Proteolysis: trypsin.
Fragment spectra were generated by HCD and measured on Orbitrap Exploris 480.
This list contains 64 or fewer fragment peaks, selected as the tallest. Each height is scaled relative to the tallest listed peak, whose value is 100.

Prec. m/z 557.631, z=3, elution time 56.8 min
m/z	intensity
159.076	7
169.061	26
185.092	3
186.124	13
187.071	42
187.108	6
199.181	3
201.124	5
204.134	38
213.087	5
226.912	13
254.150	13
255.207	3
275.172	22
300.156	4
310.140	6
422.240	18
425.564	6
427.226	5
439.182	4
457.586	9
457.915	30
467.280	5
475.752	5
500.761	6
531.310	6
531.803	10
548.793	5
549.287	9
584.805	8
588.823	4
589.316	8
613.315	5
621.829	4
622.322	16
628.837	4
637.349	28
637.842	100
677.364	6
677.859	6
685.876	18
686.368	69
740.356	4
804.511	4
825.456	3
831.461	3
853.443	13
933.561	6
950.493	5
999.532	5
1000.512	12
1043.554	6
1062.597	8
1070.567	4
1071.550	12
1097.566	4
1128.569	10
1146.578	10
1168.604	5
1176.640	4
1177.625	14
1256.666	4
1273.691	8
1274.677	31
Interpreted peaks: 204.13 (y(2) +GK); 275.17 (y(3) +A); 422.24 (y(4) +F); 804.51 (y(7) +RLI); 933.56 (y(8) +Q[+0.9840]); 467.28 (y(8)++); 1062.60 (y(9) +Q[+0.9840]); 531.80 (y(9)++); 1177.63 (y(10) +D); 589.32 (y(10)++); 1274.68 (y(11) +P); 637.84 (y(11)++); 686.37 (y(12)++ +P); 457.92 (y(12)+++); 187.07 (b(2) +EG); 300.16 (b(3) +I); 186.12 (y(2)-H2O); 187.11 (y(2)-NH3); 1256.67 (y(11)-H2O); 628.84 (y(11)-H2O++); 677.36 (y(12)-H2O++); 677.86 (y(12)-NH3++); 169.06 (b(2)-H2O); 159.08 (a(2)); 185.09 (int. PD-CO); 213.09 (int. PD); 310.14 (int. PPD); 439.18 (int. PPDQ[+0.9840]); 740.36 (int. PDQ[+0.9840]Q[+0.9840]RL)
Rank 1: EGIPPDQ[+0.9840]Q[+0.9840]RLIFAGK (confidence 0.99)
Elemental formula: C75H119N19O24; Calculated mass: 1669.8675 Da; Intensity explained: 65%; Bond coverage: 10 of 14; Neutral mass: 1669.871 Da